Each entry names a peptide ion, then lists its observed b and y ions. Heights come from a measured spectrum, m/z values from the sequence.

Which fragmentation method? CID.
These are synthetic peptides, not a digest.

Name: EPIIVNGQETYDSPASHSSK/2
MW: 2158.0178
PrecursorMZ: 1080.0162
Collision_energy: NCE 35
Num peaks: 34
321.177 2 y3
453.271 2 b4
458.236 6 y4
545.268 7 y5
552.339 6 b5
616.305 2 y6
666.382 2 b6
713.358 37 y7
723.404 2 b7
747.329 2 y14++
800.390 100 y8
804.350 12 y15++
851.462 5 b8
853.884 17 y16++
910.427 35 y17++
915.417 29 y9
963.447 3 b18++
966.969 9 y18++
980.505 7 b9
1006.963 5 b19++
1015.495 27 y19++
1179.528 37 y11
1244.616 5 b11
1308.570 27 y12
1359.643 28 b12
1436.629 8 y13
1446.675 7 b13
1493.650 44 y14
1607.693 66 y15
1614.765 3 b15
1701.797 2 b16
1706.762 31 y16
1819.846 6 y17
1838.856 6 b17

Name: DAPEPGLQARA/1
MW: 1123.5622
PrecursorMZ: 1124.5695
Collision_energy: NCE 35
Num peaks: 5
712.410 33 y7
841.453 2 y8
938.505 6 y9
1009.543 100 y10
1035.522 3 b10

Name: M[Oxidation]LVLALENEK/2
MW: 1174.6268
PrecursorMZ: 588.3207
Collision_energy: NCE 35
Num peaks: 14
261.127 25 b2
360.195 65 b3
390.198 8 y3
473.279 13 b4
519.241 17 y4
544.316 14 b5
632.325 27 y5
657.400 9 b6
703.362 45 y6
786.443 6 b7
816.446 100 y7
915.515 43 y8
1028.599 2 y9
1029.529 2 b9